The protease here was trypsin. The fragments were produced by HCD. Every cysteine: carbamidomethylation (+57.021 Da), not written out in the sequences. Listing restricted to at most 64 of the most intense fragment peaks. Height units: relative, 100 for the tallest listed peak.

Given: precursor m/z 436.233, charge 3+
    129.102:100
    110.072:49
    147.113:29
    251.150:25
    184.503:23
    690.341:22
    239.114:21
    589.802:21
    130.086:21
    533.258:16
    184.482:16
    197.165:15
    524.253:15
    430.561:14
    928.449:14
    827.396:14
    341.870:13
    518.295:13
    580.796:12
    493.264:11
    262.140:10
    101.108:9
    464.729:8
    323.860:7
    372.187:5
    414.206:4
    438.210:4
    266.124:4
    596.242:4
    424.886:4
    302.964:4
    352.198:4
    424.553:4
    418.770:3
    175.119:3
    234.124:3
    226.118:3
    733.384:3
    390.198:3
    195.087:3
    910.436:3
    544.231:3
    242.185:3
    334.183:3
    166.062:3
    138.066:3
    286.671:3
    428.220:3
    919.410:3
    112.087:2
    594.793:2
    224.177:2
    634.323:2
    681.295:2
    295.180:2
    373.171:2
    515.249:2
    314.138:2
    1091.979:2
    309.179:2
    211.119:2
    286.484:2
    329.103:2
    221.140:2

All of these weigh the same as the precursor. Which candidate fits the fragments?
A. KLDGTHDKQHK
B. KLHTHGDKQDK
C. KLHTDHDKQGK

B = KLHTHGDKQDK. Number of matched b and y ions: 5 for A, 14 for B and 9 for C.

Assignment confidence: very strong, 99%
Marked peaks:
  101.108 a_1
  110.072 H immonium
  129.102 y_1-H2O
  130.086 y_1-NH3
  147.113 y_1
  195.087 int(HG)
  211.119 int(HT-CO)
  224.177 b_2-H2O
  239.114 int(HT)
  242.185 b_2
  251.150 int(LH)
  262.140 y_2
  309.179 b_5^2
  352.198 int(LHT)
  372.187 y_3-H2O
  373.171 y_3-NH3
  390.198 y_3
  414.206 y_7^2
  430.561 p-NH3^3
  438.210 int(HGDK)
  464.729 y_8^2
  518.295 y_4
  524.253 y_9-H2O^2
  533.258 y_9^2
  580.796 b_10^2
  589.802 y_10^2
  690.341 y_6
  827.396 y_7
  910.436 y_8-H2O
  928.449 y_8